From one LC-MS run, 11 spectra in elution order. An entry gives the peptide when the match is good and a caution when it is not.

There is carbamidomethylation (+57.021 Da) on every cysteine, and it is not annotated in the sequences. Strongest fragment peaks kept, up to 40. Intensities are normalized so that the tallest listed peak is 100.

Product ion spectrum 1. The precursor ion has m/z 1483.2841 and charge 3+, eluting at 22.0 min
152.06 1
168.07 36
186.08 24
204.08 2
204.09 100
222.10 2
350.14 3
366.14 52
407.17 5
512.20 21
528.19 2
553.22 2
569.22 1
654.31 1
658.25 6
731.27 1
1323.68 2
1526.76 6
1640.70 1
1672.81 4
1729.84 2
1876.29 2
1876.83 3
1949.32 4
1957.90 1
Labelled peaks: no ion series assigned
Match: no confident match

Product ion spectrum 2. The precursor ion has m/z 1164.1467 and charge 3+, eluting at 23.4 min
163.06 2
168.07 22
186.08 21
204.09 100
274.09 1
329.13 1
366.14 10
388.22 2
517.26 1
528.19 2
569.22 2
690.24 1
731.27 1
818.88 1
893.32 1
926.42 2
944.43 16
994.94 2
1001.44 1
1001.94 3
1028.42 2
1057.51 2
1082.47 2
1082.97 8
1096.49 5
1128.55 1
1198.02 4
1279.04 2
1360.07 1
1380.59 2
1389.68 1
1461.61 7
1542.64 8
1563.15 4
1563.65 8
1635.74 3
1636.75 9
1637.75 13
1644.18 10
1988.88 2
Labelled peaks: {"y4": 388.22, "y5 +E": 517.26, "y9": 944.43, "y10 +L": 1057.51, "y11 +A": 1128.55, "y9-H2O": 926.42, "b9-NH3": 1028.42, "oxonium HexNAc-2H2O": 168.07, "oxonium HexNAc-H2O": 186.08, "oxonium HexNAc": 204.09, "oxonium HexHexNAc": 366.14, "oxonium Hex2HexNAc": 528.19, "Y0 2+": 994.94, "Y1 2+": 1096.49, "Y2 2+": 1198.02, "Y3 2+": 1279.04, "Y4 2+": 1360.07, "Y0": 1988.88}
Match: WN[+1501.5553]NTGCQALPSQDEGPSK 90%

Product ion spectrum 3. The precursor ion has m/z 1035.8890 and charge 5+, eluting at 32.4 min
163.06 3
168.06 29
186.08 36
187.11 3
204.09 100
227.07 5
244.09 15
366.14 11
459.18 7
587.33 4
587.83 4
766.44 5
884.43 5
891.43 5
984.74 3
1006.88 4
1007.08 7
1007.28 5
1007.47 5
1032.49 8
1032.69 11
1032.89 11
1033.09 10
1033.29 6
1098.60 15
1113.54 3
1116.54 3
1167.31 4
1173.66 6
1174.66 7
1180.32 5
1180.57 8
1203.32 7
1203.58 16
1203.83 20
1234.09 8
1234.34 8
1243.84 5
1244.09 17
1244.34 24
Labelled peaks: no ion series assigned
Match: not identified

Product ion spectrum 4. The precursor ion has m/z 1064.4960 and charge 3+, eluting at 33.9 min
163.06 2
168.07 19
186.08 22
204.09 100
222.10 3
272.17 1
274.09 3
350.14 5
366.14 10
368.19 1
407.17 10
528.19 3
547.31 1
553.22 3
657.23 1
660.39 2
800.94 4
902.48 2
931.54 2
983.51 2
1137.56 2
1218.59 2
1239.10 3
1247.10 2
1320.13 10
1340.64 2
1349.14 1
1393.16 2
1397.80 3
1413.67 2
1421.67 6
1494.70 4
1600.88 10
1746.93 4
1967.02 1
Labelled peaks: {"y5": 547.31, "y6 +L": 660.39, "y9 +TAV": 931.54, "b4": 368.19, "oxonium HexNAc-2H2O": 168.07, "oxonium HexNAc-H2O": 186.08, "oxonium HexNAc": 204.09, "oxonium HexHexNAc": 366.14, "oxonium Hex2HexNAc": 528.19, "Y1 2+": 800.94, "Y2 2+": 902.48, "Y3 2+": 983.51, "Y0": 1397.80, "Y1": 1600.88, "Y1+Fuc": 1746.93}
Match: VPGNVTAVLGETLK plus an N-glycan near 1794 Da; its composition is open 90%

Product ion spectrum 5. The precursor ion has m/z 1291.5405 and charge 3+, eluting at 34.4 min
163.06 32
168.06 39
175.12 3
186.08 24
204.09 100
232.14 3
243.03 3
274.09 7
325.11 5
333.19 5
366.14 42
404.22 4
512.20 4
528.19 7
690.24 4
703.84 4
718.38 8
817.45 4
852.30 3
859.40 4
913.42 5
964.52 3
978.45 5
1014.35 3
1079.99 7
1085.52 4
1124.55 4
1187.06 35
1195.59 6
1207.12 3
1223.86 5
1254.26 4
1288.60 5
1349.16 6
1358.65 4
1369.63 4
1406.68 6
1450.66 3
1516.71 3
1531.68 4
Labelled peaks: {"y1 +R": 175.12, "y2 +G": 232.14, "y3 +T": 333.19, "y4 +A": 404.22, "y7 +SNL": 718.38, "y8 +V": 817.45, "y9 +F": 964.52, "y10 +C": 1124.55, "y11 +A": 1195.59, "y12 +Y": 1358.65, "y14 +GT": 1516.71, "y18 2+": 978.45, "oxonium HexNAc-2H2O": 168.06, "oxonium HexNAc-H2O": 186.08, "oxonium HexNAc": 204.09, "oxonium HexHexNAc": 366.14, "oxonium Hex2HexNAc": 528.19, "Y2 3+": 859.40, "Y3 3+": 913.42, "Y0 2+": 1085.52, "Y1 2+": 1187.06, "Y2 2+": 1288.60, "Y3 2+": 1369.63, "Y5 2+": 1531.68}
Match: ITPNNNGTYACFVSNLATGR carrying about 1703 Da of N-glycan of unsettled composition 90%

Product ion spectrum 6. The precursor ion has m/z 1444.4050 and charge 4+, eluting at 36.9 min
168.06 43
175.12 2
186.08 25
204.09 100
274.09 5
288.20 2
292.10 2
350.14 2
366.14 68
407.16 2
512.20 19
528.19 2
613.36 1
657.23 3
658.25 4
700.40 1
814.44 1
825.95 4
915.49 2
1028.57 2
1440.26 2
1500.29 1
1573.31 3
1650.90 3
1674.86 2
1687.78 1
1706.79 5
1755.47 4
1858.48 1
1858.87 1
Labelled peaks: {"y1 +R": 175.12, "y2 +L": 288.20, "y5 +PVE": 613.36, "y6 +S": 700.40, "y7 +N": 814.44, "y8 +T": 915.49, "y9 +L": 1028.57, "y15": 1650.90, "y15 2+": 825.95, "oxonium HexNAc-2H2O": 168.06, "oxonium HexNAc-H2O": 186.08, "oxonium HexNAc": 204.09, "oxonium NeuAc-H2O": 274.09, "oxonium NeuAc": 292.10, "oxonium HexHexNAc": 366.14, "oxonium HexHexNAcFuc": 512.20, "oxonium Hex2HexNAc": 528.19, "oxonium HexHexNAcNeuAc": 657.23, "Y1 2+": 1500.29, "Y1+Fuc 2+": 1573.31}
Match: RSNYTPITNVPPEVTVLTNSPVELR with an N-glycan of about 2977 Da, composition not settled, taking the precursor as the M+1 isotope peak 90%

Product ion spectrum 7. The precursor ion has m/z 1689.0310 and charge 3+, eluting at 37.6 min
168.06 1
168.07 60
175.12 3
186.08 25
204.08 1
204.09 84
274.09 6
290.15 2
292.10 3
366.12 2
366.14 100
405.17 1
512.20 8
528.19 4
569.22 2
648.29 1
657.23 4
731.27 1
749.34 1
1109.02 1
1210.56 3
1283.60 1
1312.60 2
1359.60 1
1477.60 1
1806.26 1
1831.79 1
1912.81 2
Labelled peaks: {"y1 +R": 175.12, "y2 +D": 290.15, "y3 +D": 405.17, "y6 +GSV": 648.29, "y7 +T": 749.34, "oxonium HexNAc-2H2O": 168.07, "oxonium HexNAc-H2O": 186.08, "oxonium HexNAc": 204.09, "oxonium HexHexNAc": 366.14, "oxonium HexHexNAcFuc": 512.20, "oxonium Hex2HexNAc": 528.19, "Y0 2+": 1109.02, "Y1 2+": 1210.56, "Y1+Fuc 2+": 1283.60}
Match: SLGSGGSVSQLFSNFTGSVDDR with an N-glycan of about 2848 Da, composition not settled 90%

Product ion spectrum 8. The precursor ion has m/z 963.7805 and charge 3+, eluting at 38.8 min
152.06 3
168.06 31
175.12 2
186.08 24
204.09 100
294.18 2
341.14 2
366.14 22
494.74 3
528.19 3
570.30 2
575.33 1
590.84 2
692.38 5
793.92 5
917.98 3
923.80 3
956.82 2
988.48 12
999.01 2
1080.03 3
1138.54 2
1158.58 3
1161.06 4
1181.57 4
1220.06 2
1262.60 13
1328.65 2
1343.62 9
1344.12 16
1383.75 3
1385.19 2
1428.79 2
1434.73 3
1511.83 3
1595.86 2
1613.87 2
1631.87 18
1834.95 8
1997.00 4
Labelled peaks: {"y1 +R": 175.12, "y4 +TWL": 575.33, "y10 2+": 590.84, "oxonium HexNAc-2H2O": 168.06, "oxonium HexNAc-H2O": 186.08, "oxonium HexNAc": 204.09, "oxonium HexHexNAc": 366.14, "oxonium Hex2HexNAc": 528.19, "Y2 2+": 917.98, "Y3 2+": 999.01, "Y4 2+": 1080.03, "Y5 2+": 1161.06, "Y0": 1428.79, "Y1": 1631.87, "Y2": 1834.95, "Y3": 1997.00, "internal-PPV": 294.18}
Match: FTPPVVN[+1460.5288]VTWLR 90%

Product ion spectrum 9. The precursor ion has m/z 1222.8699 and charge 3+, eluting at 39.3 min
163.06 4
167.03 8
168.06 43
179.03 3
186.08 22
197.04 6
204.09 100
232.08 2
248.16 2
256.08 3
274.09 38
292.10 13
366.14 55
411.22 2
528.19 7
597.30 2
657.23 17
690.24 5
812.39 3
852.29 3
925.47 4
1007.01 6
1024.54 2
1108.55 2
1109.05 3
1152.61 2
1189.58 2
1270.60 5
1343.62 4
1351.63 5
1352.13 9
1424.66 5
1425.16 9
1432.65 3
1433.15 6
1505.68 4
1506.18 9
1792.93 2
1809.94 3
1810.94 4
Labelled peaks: {"y2 +TK": 248.16, "y3 +Y": 411.22, "y4 +W": 597.30, "y6 +NT": 812.39, "y7 +L": 925.47, "y8 +V": 1024.54, "y9 +Q": 1152.61, "oxonium HexNAc-2H2O": 168.06, "oxonium HexNAc-H2O": 186.08, "oxonium HexNAc": 204.09, "oxonium NeuAc-H2O": 274.09, "oxonium NeuAc": 292.10, "oxonium HexHexNAc": 366.14, "oxonium Hex2HexNAc": 528.19, "oxonium HexHexNAcNeuAc": 657.23, "Y1 2+": 1007.01, "Y2 2+": 1108.55, "Y3 2+": 1189.58, "Y4 2+": 1270.60, "Y5 2+": 1351.63, "Y0": 1809.94, "Y2 2+ iso1": 1109.05, "Y5 2+ iso1": 1352.13, "Y0 iso1": 1810.94}
Match: LNDTTLQVLNTWYTK plus an N-glycan near 1857 Da; its composition is open 90%

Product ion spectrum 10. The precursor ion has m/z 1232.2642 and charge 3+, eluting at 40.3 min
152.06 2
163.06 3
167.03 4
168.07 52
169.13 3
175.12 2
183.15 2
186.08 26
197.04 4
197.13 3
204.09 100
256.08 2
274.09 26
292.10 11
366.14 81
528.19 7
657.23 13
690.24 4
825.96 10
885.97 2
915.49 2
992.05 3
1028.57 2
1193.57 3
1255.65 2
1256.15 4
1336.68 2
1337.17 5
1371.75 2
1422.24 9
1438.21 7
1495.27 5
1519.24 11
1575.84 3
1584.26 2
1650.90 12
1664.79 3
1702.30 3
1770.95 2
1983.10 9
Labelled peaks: no ion series assigned
Match: no confident match

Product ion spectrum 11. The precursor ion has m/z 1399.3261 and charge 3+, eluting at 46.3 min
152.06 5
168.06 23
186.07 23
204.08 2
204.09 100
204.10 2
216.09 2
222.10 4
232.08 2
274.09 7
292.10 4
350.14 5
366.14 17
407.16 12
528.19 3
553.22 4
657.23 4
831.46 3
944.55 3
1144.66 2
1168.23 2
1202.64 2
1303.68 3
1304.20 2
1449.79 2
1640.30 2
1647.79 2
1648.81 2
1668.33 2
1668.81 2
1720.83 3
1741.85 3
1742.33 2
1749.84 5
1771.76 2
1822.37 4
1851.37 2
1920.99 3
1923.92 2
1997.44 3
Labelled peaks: no ion series assigned
Match: unknown

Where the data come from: The peptides result from digestion with trypsin. Fragmentation: HCD.